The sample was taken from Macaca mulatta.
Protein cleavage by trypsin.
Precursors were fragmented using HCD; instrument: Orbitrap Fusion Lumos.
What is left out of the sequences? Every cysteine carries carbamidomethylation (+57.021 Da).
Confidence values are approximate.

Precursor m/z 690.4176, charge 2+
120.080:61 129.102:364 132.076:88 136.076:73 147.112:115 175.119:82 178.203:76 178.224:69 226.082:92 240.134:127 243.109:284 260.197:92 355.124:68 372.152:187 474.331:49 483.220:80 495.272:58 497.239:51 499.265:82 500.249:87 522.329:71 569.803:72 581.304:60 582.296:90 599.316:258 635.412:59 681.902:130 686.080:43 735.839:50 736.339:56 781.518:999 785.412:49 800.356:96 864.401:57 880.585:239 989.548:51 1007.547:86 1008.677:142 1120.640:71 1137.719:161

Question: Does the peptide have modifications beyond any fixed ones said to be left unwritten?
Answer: No modifications to list.

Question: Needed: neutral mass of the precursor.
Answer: A neutral mass of 1378.821 Da follows from (m/z − 1.00728) × 2.

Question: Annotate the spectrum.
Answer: 147.112 y_1; 260.197 y_2; 474.331 y_4; 781.518 y_7; 880.585 y_8; 1008.677 y_9; 1137.719 y_10; 243.109 b_2; 372.152 b_3; 500.249 b_4; 599.316 b_5; 1007.547 b_9; 1120.640 b_10; 129.102 y_1-H2O; 226.082 b_2-NH3; 355.124 b_3-NH3; 483.220 b_4-NH3; 581.304 b_5-H2O; 582.296 b_5-NH3; 989.548 b_9-H2O; 495.272 b_9-H2O^2; 681.902 precursor-NH3^2; 522.329 internal PPLTL; 635.412 internal PPLTLL

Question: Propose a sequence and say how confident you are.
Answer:
- NQEKVPPLTLLK [almost certain, 99%]